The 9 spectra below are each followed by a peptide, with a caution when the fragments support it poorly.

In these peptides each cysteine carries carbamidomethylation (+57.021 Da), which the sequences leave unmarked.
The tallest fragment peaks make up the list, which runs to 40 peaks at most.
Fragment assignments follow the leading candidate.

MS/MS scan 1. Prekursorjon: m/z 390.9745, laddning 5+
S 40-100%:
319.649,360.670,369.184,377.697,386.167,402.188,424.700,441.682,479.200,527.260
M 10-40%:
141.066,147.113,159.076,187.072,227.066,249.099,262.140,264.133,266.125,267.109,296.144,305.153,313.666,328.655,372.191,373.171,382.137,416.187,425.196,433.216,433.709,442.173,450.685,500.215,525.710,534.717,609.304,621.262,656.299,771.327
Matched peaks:
147.11	y1 +K
262.14	y2 +D
527.26	y4 +HQ
264.13	y4^2
656.30	y5 +E
328.66	y5^2
771.33	y6 +D
386.17	y6^2
450.69	y7^2 +E
479.20	y8^2 +G
609.30	b5
305.15	b5^2
369.18	b6^2 +Q
433.22	b7^2 +Q
372.19	y3-18
373.17	y3-17
319.65	y5-18^2
441.68	y7-18^2
442.17	y7-17^2
534.72	y9-18^2
296.14	b5-18^2
360.67	b6-17^2
424.70	b7-17^2
159.08	int(Q(deam)G-28)
187.07	int(Q(deam)G)
249.10	int(HE-18)
266.13	int(HQ)
267.11	int(HE)
382.14	int(HED)
Best match: VKHEDQQQ(deam)GEDEHQDK
Certainty: uncertain, 55%
Alternative assignments: VKHEDQQ(deam)QGEDEHQDK, uncertain, 40%
These differ only in where the modification sits.

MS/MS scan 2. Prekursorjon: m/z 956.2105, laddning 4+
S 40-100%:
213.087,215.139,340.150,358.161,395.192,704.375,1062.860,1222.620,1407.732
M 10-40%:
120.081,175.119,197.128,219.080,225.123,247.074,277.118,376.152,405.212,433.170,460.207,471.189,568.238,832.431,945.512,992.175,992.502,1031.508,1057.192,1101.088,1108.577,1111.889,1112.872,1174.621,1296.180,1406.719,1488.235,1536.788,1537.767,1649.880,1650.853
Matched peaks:
175.12	y1 +R
405.21	y3 +TE
704.38	y5 +WL
832.43	y6 +Q
945.51	y7 +L
1108.58	y8 +Y
1222.62	y9 +N
1407.73	y11 +GK
1536.79	y12 +E
1649.88	y13 +L
1101.09	y18^2
1174.62	y19^2 +F
1296.18	y21^2 +GW
992.18	y24^3 +YGY
1062.86	y26^3 +PD
1111.89	y27^3 +F
358.16	b3 +ELD
225.12	b2-18
340.15	b3-18
471.19	b4-18
215.14	a2
213.09	int(PD)
219.08	int(DM-28)
247.07	int(DM)
376.15	int(PDY)
433.17	int(PDYG)
120.08	imm F
992.50	y24^3 iso1
Best match: ELDMFPDYGYGWFHTSLILEGKNYLQWLTER
Certainty: secure, 99%
Elemental formula: C180H253N41O50S
Order taken from the database: E1-D3, P6-D7, Y8-Y10, G11-W12, H14-I18, G21-K22, W27-L28, T29-E30

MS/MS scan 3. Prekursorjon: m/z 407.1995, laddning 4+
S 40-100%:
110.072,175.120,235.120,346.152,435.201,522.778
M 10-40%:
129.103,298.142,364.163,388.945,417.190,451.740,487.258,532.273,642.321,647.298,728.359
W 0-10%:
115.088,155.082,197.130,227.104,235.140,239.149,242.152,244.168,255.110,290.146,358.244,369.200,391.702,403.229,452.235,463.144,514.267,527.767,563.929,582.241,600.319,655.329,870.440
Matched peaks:
175.12	y1 +R
290.15	y2 +D
403.23	y3 +I
532.27	y4 +E
647.30	y5 +D
451.74	y7^2 +VR
487.26	y8^2 +A
522.78	y9^2 +A
235.12	b2 +HP
364.16	b3 +E
435.20	b4 +A
582.24	b5 +M(ox)
514.27	y4-18
346.15	b3-18
417.19	b4-18
227.10	int(PE)
242.15	int(AAV)
298.14	int(PEA)
110.07	imm H
Best match: HPEAM(ox)AAVRDEIDR
Certainty: secure, 99%
Elemental formula: C66H108N22O24S
Order taken from the database: H1-P2, V8-R9

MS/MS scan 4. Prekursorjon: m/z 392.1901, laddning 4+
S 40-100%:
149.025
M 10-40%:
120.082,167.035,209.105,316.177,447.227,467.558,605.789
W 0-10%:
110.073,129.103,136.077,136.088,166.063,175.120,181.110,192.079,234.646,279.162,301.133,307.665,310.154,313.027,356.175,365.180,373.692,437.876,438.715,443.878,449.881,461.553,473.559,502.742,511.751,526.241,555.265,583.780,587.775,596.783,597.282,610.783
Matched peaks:
175.12	y1 +R
234.65	y3^2 +HR
316.18	y4^2 +Y
373.69	y5^2 +N(deam)
447.23	y6^2 +F
511.75	y7^2 +E
555.27	y8^2 +S
605.79	y9^2 +T
449.88	y10^3 +H
473.56	y11^3 +A
356.18	b3 +FAH
307.67	y4-17^2
365.18	y5-17^2
438.72	y6-17^2
502.74	y7-18^2
596.78	y9-18^2
526.24	b5-18
181.11	int(AH-28)
209.11	int(AH)
301.13	int(YH)
310.15	int(AHT)
110.07	imm H
120.08	imm F
136.08	imm Y
597.28	y9-18^2 iso1
Best match: FAHTSEFN(deam)YHRR
Certainty: secure, 99%
Elemental formula: C70H96N22O20
Order taken from the database: H10-R11

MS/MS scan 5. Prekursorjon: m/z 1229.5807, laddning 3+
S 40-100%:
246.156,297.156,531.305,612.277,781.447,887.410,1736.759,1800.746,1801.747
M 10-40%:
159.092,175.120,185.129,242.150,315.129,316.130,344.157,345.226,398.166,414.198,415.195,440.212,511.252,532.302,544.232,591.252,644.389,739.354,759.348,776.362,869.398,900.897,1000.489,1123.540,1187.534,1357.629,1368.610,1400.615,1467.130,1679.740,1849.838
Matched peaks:
175.12	y1 +R
246.16	y2 +A
345.23	y3 +V
531.31	y4 +W
644.39	y5 +L
781.45	y6 +H
185.13	b2 +IA
242.15	b3 +G
440.21	b5-17
511.25	b6-17
297.16	int(PAQ)
315.13	int(NAE)
344.16	int(AGTN)
414.20	int(NAEV)
612.28	int(PAQWE)
759.35	int(PAQWEF)
159.09	imm W
Best match: IAGTNAEVMPAQWEFQIGPCEGISM(ox)GDHLWVAR
Certainty: probable, 85%
Alternative assignments: IAGTNAEVM(ox)PAQWEFQIGPCEGISMGDHLWVAR, outside chance, 5%
These differ only in where the modification sits.
Elemental formula: C162H244N44O49S3
Order taken from the database: I1-A2, T4-D27

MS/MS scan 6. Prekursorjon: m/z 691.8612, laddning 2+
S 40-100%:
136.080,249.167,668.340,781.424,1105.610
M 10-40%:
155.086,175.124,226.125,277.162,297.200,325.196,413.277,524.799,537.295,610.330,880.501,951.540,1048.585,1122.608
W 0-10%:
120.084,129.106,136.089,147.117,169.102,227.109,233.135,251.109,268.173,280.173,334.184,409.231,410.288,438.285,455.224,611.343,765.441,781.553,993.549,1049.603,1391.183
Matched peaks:
610.33	y11^2
Best match: YLGPAVLMQ(deam)AYR
Certainty: outside chance, 30%
Alternative assignments: YLGPAVLMQAYR isolated at M+1, outside chance, 25%
The extra dalton could be deamidation or an isotope peak.

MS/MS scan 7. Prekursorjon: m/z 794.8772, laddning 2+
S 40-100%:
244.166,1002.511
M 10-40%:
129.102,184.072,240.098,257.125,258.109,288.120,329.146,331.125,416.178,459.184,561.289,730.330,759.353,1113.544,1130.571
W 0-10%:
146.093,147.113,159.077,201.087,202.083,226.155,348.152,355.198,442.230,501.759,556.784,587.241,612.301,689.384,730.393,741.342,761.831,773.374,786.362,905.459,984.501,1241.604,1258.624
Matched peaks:
147.11	y1 +K
244.17	y2 +P
561.29	y5 +STE
689.38	y6 +K
905.46	y8 +SE
1002.51	y9 +P
501.76	y9^2
1130.57	y10 +Q
1258.62	y11 +Q
202.08	b2 +(carb)-SA
331.13	b3 +E
459.18	b4 +Q
587.24	b5 +Q
129.10	y1-18
226.16	y2-18
355.20	y3-18
984.50	y9-18
1113.54	y10-17
556.78	y10-18^2
1241.60	y11-17
184.07	b2-18
786.36	precursor-17^2
201.09	int(AE)
240.10	int(EQ-18)
257.13	int(QQ)
258.11	int(EQ)
329.15	int(AEQ)
442.23	int(PSEK)
Best match: (carb)-SAEQQPSEKSTEPK
Certainty: secure, 99%
Elemental formula: C64H105N19O28
Order taken from the database: S1-A2, S7-E8, S10-E12

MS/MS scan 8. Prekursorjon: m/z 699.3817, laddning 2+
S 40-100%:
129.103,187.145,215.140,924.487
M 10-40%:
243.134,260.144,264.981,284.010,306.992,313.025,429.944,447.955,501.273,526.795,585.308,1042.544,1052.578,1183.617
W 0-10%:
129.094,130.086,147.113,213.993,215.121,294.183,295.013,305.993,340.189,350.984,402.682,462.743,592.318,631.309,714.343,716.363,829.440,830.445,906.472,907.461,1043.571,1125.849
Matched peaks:
147.11	y1 +K
294.18	y2 +F
585.31	y4 +YQ
714.34	y5 +E
924.49	y7 +PL
462.74	y7^2
1052.58	y8 +K
526.80	y8^2
1183.62	y9 +M
592.32	y9^2
215.14	b2 +TI
129.10	y1-18
130.09	y1-17
906.47	y7-18
907.46	y7-17
187.15	a2
243.13	int(LE)
260.14	int(MK)
340.19	int(PLE)
631.31	int(PLEYQ)
Best match: TIMKPLEYQFK
Certainty: secure, 99%
Elemental formula: C66H104N14O17S
Order taken from the database: T1-I2, P5-L6, Y8-Q9

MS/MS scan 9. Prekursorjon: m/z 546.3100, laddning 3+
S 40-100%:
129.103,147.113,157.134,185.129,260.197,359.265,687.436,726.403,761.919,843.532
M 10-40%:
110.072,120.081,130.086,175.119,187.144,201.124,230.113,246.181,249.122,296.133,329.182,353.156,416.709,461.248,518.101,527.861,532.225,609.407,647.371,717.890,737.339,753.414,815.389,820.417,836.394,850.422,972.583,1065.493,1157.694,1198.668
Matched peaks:
147.11	y1 +K
260.20	y2 +L
359.27	y3 +V
687.44	y6 +TQV
843.53	y8 +GV
647.37	y12^2
726.40	y14^2 +TG
761.92	y15^2 +A
185.13	b2 +IA
850.42	b9
129.10	y1-18
130.09	y1-17
717.89	y14-17^2
753.41	y15-17^2
416.71	b9-18^2
157.13	a2
201.12	int(VT)
230.11	int(TQ)
296.13	int(TGH)
329.18	int(VTQ)
353.16	int(TGHG)
110.07	imm H
Best match: IATGHGQQGVTQVVLK isolated at M+1
Certainty: probable, 90%
Elemental formula: C71H122N22O22
Order taken from the database: T3-G4, H5-Q8, T11-V13

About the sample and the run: Organism: Homo sapiens. Protease used: trypsin. Spectra were acquired by HCD fragmentation.